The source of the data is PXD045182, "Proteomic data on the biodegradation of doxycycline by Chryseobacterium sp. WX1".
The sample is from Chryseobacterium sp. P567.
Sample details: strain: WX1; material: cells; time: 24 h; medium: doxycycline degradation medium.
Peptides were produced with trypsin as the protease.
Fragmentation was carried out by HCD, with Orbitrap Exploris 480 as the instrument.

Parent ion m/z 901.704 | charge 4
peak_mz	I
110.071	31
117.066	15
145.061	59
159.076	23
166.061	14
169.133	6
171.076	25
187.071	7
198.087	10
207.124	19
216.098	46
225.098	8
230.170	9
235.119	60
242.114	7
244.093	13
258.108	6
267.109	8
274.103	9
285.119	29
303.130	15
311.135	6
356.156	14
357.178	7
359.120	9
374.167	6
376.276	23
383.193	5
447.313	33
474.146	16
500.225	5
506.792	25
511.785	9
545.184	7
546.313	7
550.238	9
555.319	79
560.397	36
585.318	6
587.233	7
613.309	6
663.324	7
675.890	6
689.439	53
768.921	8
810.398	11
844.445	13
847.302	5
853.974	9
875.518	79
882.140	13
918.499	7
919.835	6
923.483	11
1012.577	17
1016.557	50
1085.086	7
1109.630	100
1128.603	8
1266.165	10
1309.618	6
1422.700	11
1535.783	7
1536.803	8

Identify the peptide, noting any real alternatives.
SGASADDNEIIFQSHPVEGLGEGAIPHWELAK[TMT6plex] (very high, 99%)

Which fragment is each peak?
m/z 376.276: y1
m/z 447.313: y2
m/z 560.397: y3
m/z 689.439: y4
m/z 875.518: y5
m/z 1012.577: y6
m/z 506.792: y6^2
m/z 1109.630: y7
m/z 555.319: y7^2
m/z 675.890: y10^2
m/z 768.921: y12^2
m/z 853.974: y14^2
m/z 918.499: y15^2
m/z 1016.557: y17^2
m/z 1085.086: y18^2
m/z 1128.603: y19^2
m/z 1266.165: y21^2
m/z 844.445: y21^3
m/z 882.140: y22^3
m/z 919.835: y23^3
m/z 145.061: b2
m/z 216.098: b3
m/z 303.130: b4
m/z 374.167: b5
m/z 847.302: b9
m/z 546.313: y7-H2O^2
m/z 198.087: b3-H2O
m/z 285.119: b4-H2O
m/z 356.156: b5-H2O
m/z 117.066: a2
m/z 159.076: AS internal
m/z 187.071: AD internal
m/z 207.124: HP-CO internal
m/z 225.098: SH internal
m/z 235.119: HP internal
m/z 244.093: NE internal
m/z 258.108: EGA internal
m/z 274.103: SAD internal
m/z 357.178: NEI internal
m/z 359.120: DNE internal
m/z 383.193: PVEG internal
m/z 474.146: DDNE internal
m/z 500.225: FQSH internal
m/z 550.238: PHWE internal
m/z 663.324: PHWEL internal
m/z 110.071: immonium H
m/z 230.170: cleaved tag

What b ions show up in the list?
b2, b3, b4, b5 and b9.

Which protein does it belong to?
Serine--tRNA ligase (EU348_13285, A0A411DP65, Chryseobacterium indologenes), residues 117 to 148.

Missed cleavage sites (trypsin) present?
The peptide contains none.

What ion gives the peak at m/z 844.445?
That peak, m/z 844.445, is y21^3: the last 21 residues (FQSHPVEGLGEGAIPHWELAK), charge 3+.